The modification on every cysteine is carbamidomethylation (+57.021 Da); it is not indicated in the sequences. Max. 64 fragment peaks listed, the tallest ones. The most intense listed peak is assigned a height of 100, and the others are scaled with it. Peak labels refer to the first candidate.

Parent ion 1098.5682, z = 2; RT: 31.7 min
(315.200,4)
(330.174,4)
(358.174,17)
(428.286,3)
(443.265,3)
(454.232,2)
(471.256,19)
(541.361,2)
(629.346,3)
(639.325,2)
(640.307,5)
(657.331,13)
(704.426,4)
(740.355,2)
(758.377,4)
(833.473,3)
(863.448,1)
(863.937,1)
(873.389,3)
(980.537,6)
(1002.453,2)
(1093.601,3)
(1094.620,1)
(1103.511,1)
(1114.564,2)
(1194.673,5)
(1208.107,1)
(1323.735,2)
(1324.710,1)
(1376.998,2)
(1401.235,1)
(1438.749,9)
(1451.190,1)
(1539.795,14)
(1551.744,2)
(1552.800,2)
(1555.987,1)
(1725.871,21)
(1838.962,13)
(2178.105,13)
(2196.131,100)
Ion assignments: 315.20 y3, 428.29 y4, 541.36 y5, 704.43 y6, 833.47 y7, 980.54 y8, 1194.67 y10, 1323.74 y11, 1438.75 y12, 1539.80 y13, 1725.87 y14, 863.45 y14²⁺, 1838.96 y15, 358.17 b4, 471.26 b5, 657.33 b6, 758.38 b7, 1002.45 b9, 1103.51 b10, 454.23 b5-NH3, 639.33 b6-H2O, 640.31 b6-NH3, 330.17 a4, 2196.13 parent
Candidate sequences:
#1 NSGVIWTDETLFEYLLAPK (90%)
#2 NSGVIWTEDTLFEYLLAPK (5%)
Modifications: none
Molecular formula: C103H154N22O31
Matched intensity: 85%
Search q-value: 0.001
From protein: Cytochrome c domain-containing protein (P43SY_006607, A0AAD5Q591)
Residues: 61-79
Precursor neutral mass: 2195.122 Da

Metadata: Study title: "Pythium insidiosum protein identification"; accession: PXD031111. Organism(s): Pythium sp. PV So7. The sample: strain: Pi-S; material: cell-free culture filtrate; medium: Sabouraud dextrose broth; time: 7 days; treatment: 37 °C (body temperature). Proteolysis was carried out with trypsin. The data come from Bruker Daltonics micrOTOF series.